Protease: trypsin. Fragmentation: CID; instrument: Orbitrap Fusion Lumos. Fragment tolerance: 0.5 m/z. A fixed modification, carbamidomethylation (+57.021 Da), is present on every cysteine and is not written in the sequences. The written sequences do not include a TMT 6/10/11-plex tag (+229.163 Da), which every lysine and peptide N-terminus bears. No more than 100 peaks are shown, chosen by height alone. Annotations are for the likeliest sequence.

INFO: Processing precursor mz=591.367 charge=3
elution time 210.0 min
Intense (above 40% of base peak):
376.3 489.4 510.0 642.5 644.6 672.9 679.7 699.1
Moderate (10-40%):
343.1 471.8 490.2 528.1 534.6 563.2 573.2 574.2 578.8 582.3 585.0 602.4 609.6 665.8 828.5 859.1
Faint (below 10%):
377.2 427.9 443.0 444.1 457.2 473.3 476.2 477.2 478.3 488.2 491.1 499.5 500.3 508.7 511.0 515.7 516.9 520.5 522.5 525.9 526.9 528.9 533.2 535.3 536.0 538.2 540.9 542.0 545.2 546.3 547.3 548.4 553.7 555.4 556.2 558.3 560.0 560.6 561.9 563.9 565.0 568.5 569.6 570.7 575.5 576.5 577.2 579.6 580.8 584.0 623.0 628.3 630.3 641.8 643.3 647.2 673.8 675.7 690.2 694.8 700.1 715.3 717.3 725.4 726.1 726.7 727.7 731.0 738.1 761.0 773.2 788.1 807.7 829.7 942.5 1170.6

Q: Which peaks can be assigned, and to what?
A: y(1) +K (376.3) | y(2) +I (489.4) | y(4) +DI (717.3) | b(3) +VSG (473.3) | b(6) +ELI (828.5) | b(8) +GG (942.5) | b(8)++ (471.8) | b(9)++ +L (528.1) | b(10) +D (1170.6) | b(11)++ +I (642.5) | b(12)++ +I (699.1) | b(4) or y(3) (602.4) | y(1) isotope (377.2) | y(2) isotope (490.2)

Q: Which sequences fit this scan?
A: VSGELIGGLDIIK
Estimated confidence: 99%